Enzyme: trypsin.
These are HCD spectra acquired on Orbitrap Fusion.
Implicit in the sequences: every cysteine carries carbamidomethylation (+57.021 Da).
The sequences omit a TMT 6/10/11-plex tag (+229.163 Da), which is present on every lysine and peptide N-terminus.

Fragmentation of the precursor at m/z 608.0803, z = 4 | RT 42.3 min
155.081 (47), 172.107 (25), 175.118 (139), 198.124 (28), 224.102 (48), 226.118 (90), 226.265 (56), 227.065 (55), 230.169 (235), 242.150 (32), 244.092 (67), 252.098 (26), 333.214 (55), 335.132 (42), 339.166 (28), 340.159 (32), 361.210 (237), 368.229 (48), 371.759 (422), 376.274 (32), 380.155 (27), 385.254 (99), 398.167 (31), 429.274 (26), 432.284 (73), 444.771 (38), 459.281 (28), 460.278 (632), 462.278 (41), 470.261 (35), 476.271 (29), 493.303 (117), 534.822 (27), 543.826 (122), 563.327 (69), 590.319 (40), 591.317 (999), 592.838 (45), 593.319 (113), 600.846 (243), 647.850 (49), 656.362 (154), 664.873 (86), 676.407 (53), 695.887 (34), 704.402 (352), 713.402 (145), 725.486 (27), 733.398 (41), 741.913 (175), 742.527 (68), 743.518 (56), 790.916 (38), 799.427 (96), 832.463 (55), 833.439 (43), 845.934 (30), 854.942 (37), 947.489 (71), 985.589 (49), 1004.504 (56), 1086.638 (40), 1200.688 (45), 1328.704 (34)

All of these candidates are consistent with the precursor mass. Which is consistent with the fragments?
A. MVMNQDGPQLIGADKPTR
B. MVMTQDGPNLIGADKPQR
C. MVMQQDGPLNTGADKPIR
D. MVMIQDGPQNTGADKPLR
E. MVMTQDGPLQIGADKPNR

Choose D, MVMIQDGPQNTGADKPLR. Matching the b and y ions to the spectrum gives 6 for A, 4 for B, 14 for C, 21 for D and 4 for E.

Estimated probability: 99%
Matched peaks:
ion	m/z
b3	591.317
b2	460.278
y4++	371.759
b4	704.402
y9++	600.846
b1	361.210
tag ion	230.169
y12++	741.913
y10-NH3++	656.362
y11++	713.402
y1	175.118
y8++	543.826
y7++	493.303
y3	385.254
y13++	799.427
int PQ	226.118
y10++	664.873
a2	432.284
b6	947.489
a3	563.327
int QD	244.092
b7	1004.504
b5	832.463
a1	333.214
a4	676.407
y7	985.589
y3-NH3	368.229
int GP	155.081
y9	1200.688
y12-NH3++	733.398
y8	1086.638
y13-NH3++	790.916
y14-NH3++	854.942
int IQ	242.150
int PQN	340.159
int QDGP	398.167
int PQ-CO	198.124
y8-H2O++	534.822
y4-NH3	725.486
y5++	429.274